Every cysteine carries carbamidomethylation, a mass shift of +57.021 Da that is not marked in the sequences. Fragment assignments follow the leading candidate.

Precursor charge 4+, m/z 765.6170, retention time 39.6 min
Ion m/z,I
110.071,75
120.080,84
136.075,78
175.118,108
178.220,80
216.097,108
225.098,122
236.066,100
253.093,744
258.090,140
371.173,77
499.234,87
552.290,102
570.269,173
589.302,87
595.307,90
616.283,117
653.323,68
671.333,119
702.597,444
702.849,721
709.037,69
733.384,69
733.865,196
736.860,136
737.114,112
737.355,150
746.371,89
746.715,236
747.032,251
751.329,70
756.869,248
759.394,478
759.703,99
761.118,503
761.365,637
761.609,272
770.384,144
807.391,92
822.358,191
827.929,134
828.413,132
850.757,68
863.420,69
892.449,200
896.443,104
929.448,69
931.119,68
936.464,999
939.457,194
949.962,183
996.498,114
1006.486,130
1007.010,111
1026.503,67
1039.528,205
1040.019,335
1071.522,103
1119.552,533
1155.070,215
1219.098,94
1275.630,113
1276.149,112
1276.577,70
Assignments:
m/z 110.071: immonium H
m/z 175.118: y1+
m/z 225.098: a2+
m/z 253.093: b2+
m/z 258.090: internal PC
m/z 371.173: internal PCL
m/z 499.234: internal PCLQ
m/z 552.290: y14+++
m/z 570.269: internal PCLQA
m/z 595.307: y15+++
m/z 653.323: y11++
m/z 671.333: y17+++
m/z 702.597: y24++++
m/z 702.849: y12++
m/z 736.860: y25++++
m/z 737.114: y25++++ iso1
m/z 746.715: y19+++
m/z 751.329: b6+
m/z 759.394: y13++
m/z 761.118: parent-H2O++++
m/z 761.365: parent-NH3++++
m/z 761.609: parent-NH3++++ iso1
m/z 770.384: y20+++
m/z 822.358: b7+
m/z 827.929: y14++
m/z 850.757: y22+++
m/z 892.449: y15++
m/z 936.464: y24+++
m/z 949.962: y16++
m/z 1006.486: y17++
m/z 1119.552: y19++
m/z 1155.070: y20++
m/z 1219.098: y21++
m/z 1275.630: y22++
m/z 1276.577: b11+
Rank 1: DHPCLQAPELDEHLVERATQESTLDR - 0.99
Modifications: only the fixed ones | Formula: C127H203N39O47S | Bond coverage: 14 of 25 | Observed mass: 3058.439 Da

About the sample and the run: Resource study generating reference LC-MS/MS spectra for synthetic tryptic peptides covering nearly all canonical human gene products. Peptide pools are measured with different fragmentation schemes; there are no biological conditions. Conditions of this sample: run type: standard. The experiment used HCD for fragmentation. Sample: chemically synthesised peptides.